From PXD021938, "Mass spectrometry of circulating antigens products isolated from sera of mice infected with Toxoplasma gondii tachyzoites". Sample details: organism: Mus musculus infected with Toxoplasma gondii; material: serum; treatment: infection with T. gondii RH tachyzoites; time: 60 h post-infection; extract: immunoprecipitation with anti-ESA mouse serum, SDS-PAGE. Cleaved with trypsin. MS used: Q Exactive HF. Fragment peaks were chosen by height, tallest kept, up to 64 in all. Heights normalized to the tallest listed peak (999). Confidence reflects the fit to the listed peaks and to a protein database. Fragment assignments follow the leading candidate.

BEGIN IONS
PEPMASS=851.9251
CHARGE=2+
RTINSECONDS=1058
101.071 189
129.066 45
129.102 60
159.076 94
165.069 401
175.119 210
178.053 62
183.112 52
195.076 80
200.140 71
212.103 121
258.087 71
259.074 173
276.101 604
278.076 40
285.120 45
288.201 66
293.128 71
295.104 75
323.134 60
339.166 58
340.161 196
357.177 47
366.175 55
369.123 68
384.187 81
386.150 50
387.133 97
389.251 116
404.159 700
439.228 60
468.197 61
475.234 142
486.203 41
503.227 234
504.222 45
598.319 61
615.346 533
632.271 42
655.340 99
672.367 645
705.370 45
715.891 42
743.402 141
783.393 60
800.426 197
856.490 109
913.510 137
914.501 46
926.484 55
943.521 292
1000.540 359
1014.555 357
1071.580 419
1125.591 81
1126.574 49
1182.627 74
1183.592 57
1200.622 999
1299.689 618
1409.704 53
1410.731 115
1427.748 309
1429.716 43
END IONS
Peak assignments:
- imm. Q, 101.071
- int. AS, 159.076
- y1, 175.119
- b2-CH4SO, 212.103
- b2-H2O, 258.087
- b2-NH3, 259.074
- b2, 276.101
- y2, 288.201
- int. QVE-H2O, 339.166
- b3-CH4SO, 340.161
- int. QVE, 357.177
- b3-H2O, 386.150
- b3-NH3, 387.133
- y3, 389.251
- b3, 404.159
- b4-CH4SO, 439.228
- a4, 475.234
- b4-NH3, 486.203
- b4, 503.227
- b5, 632.271
- y5-NH3, 655.340
- y5, 672.367
- y12-H2O²⁺, 705.370
- y6-NH3, 783.393
- y6, 800.426
- y7, 913.510
- y8, 1000.540
- y9, 1071.580
- y10-NH3, 1183.592
- y10, 1200.622
- y11, 1299.689
- y12-NH3, 1410.731
- y12, 1427.748
Best match: M[Oxidation]QQVEASLQPE[Carbamidomethyl]TLR
How sure: 70%
Could also be: another sequence or form, 30%